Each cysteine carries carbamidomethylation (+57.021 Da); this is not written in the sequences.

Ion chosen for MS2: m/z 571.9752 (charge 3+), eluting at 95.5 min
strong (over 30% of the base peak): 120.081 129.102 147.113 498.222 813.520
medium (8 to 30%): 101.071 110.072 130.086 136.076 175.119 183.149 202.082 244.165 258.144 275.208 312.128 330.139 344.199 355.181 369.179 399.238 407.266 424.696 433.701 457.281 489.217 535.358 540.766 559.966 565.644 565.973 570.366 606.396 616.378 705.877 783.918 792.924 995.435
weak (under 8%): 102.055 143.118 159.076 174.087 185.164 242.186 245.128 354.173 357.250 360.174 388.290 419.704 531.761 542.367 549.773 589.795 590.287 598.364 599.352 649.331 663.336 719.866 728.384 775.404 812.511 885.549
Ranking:
  RIESLNEEIAFLKK + an aluminium ion in place of three protons (+23.958 Da) (site open) (90%)
Source protein: Desmin (Des, P31001); Residues: 227-240; Taxon: Mus musculus; Observed mass: 1712.904 Da
Annotation: 147.113 -> y1; 275.208 -> y2; 388.290 -> y3; 535.358 -> y4; 606.396 -> y5; 399.238 -> b3; 599.352 -> b5; 433.701 -> b7(2+); 995.435 -> b8; 498.222 -> b8(2+); 590.287 -> b10(2+); 129.102 -> y1-18; 130.086 -> y1-17; 549.773 -> y9-17(2+); 649.331 -> y11-18(2+); 424.696 -> b7-18(2+); 489.217 -> b8-18(2+); 775.404 -> b13-18(2+); 565.973 -> prec-18(3+); 102.055 -> immonium E; 120.081 -> immonium F

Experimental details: The sample was sourced from Mus musculus. Experimental condition: genotype: wild type; material: bladder; extract: integral membrane fraction (carbonate-extracted); time: adult. Enzyme used for proteolysis: trypsin.